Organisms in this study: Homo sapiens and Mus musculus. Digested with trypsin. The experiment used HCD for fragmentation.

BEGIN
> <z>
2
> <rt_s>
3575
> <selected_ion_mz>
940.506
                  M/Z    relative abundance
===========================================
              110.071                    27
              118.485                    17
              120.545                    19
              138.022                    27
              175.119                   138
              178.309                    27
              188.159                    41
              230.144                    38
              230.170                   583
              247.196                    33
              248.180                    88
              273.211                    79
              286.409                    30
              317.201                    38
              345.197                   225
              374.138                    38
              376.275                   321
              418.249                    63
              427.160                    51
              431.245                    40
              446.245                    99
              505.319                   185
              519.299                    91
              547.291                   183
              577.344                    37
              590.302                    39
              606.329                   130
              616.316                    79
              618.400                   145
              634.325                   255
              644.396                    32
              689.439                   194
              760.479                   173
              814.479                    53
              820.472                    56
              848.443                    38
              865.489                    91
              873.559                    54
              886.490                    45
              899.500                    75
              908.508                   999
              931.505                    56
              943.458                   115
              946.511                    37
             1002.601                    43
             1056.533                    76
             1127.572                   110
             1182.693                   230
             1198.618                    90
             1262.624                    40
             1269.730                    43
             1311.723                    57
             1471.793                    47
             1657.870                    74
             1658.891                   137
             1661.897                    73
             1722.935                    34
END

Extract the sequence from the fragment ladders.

Neutral mass 1878.997 Da (precursor m/z 940.506, 2+).

The y ions, taken from the C-terminus, build up from water plus a proton (19.018):
y1 376.275: +357.257 = K(+229.16)
y2 505.319: +129.044 = E
y3 618.400: +113.081 = L/I
y4 689.439: +71.039 = A
y5 760.479: +71.040 = A
y6 873.559: +113.080 = L/I
y7 1002.601: +129.042 = E
Difference between MH+ and the last y ion: 877.40 = an open gap

b series, reading in from the N-terminus, initial value a proton (1.007):
b1 345.197: +344.190 = D with the terminal +229.16
b2 446.245: +101.048 = T
b3 547.291: +101.046 = T
b4 634.325: +87.034 = S
b 1262.624: +628.299 = an open gap
Last b -> MH+ - H2O (whole peptide): 599.37 = an open gap

b 634.325 plus y 1002.601 differs from the neutral mass plus two protons by 244.09 = possibly D + E, or M(+15.99) + P

From these steps alone: [+229.1629]-DTTS<gap 244.09>ELAALEK[+229.1629]. L = Leu or Ile.

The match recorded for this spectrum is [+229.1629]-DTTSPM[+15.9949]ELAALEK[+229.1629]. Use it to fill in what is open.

- PM[+15.9949]: calculated 244.088, observed 244.09
The peptide's calculated mass is 1879.001 Da.

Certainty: 99%
Identified fragments: 230.170: whole tag, 317.201: a1, 345.197: b1, 374.138: internal PM[+15.9949]E, 376.275: y1, 418.249: a2, 446.245: b2, 505.319: y2, 519.299: a3, 547.291: b3, 606.329: a4, 616.316: b4-H2O, 618.400: y3, 634.325: b4, 689.439: y4, 760.479: y5, 873.559: y6, 908.508: precursor-CH4SO++, 931.505: precursor-H2O++, 943.458: b7-CH4SO, 1002.601: y7, 1056.533: b8-CH4SO, 1127.572: b9-CH4SO, 1182.693: y9-CH4SO, 1198.618: b10-CH4SO, 1262.624: b10, 1269.730: y10-CH4SO